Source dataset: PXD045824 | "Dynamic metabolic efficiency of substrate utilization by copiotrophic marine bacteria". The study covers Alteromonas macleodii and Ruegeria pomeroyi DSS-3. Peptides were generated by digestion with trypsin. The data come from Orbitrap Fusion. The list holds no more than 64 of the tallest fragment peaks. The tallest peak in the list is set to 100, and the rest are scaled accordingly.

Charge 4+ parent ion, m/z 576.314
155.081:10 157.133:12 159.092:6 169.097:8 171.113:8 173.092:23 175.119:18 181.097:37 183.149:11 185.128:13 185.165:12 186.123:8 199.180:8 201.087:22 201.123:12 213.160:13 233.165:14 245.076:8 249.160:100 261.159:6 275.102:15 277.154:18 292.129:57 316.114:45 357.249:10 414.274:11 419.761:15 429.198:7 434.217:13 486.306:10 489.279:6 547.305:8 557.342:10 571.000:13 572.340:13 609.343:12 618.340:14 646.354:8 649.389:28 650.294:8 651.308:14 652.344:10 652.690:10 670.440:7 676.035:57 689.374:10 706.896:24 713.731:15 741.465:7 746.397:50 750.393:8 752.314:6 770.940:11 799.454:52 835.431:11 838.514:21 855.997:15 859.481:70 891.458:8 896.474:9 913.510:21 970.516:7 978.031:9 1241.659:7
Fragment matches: 357.25 y3, 414.27 y4, 572.34 y6, 649.39 y13^2+, 706.90 y14^2+, 770.94 y15^2+, 799.45 y16^2+, 856.00 y17^2+, 571.00 y17^3+, 913.51 y18^2+, 609.34 y18^3+, 978.03 y19^2+, 676.04 y20^3+, 713.73 y21^3+, 277.15 b2, 249.16 a2, 316.11 internal-AED, 429.20 internal-LAED
Rank 1: YLAEDLGKDGIRVNSVSAGPIK (prob. 0.99)
Modified residues: none
Elemental formula: C101H168N28O33
Monoisotopic mass: 2301.2329 Da
Backbone bonds with an ion: 12 of 21
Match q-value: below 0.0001
Protein match: Enoyl-[acyl-carrier-protein] reductase [NADH] (fabI-2, Q5LRI6)
Protein positions: 173-194
Precursor neutral mass: 2301.227 Da
Residues whose order the peaks leave open: G10-V16, S17-A18, P20-K22